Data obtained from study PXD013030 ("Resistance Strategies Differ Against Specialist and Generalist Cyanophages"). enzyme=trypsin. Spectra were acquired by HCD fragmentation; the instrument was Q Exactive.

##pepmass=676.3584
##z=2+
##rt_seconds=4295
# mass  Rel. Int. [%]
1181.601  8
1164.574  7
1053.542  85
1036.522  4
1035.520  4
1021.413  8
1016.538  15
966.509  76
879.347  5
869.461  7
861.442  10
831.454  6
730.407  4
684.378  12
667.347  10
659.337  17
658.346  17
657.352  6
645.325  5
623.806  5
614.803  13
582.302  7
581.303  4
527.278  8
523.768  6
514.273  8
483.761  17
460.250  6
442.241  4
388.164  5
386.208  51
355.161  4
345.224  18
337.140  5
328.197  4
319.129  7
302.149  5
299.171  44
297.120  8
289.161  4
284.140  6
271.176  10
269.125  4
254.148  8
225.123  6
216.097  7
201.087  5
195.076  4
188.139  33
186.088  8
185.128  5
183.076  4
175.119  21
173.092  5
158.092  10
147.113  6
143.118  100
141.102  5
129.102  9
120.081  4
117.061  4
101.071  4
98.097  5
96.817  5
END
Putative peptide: (+57.02)-IQSPGQGLQPNR
Confidence: more likely than not
Peak annotations:
143.118,a1
1053.542,y10
966.509,b9
386.208,b3
299.171,b2
175.119,y1
483.761,y9++
684.378,y6
271.176,a2
667.347,parent-H2O++
158.092,y1-NH3
527.278,y10++
1181.601,y11
186.088,internal GQ
514.273,y4
869.461,y8
1164.574,y11-NH3
582.302,y11-H2O++
216.097,internal QS
1036.522,y10-NH3
101.071,immonium Q
289.161,y2
581.303,internal PGQGLQ